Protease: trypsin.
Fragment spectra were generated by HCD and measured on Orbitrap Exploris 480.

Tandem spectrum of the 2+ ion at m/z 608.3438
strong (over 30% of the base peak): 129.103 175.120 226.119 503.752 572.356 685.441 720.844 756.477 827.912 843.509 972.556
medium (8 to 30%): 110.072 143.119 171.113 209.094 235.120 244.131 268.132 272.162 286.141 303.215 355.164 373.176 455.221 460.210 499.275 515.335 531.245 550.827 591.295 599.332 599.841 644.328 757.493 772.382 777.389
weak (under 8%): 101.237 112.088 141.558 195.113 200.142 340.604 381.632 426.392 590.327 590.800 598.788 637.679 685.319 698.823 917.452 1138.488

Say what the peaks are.
175.12	y1 +R
515.34	y5
572.36	y6 +G
685.44	y7 +I
756.48	y8 +A
843.51	y9 +S
972.56	y10 +E
550.83	y11(2+) +K
244.13	b2 +DK
373.18	b3 +E
460.21	b4 +S
531.25	b5 +A
644.33	b6 +I
226.12	b2-H2O
355.16	b3-H2O
599.33	p-H2O(2+)
143.12	internal IG-CO
171.11	internal IG
272.16	internal SAI
112.09	imm(R-NH3)

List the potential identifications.
DKESAIGGIVAR (prob. 0.99)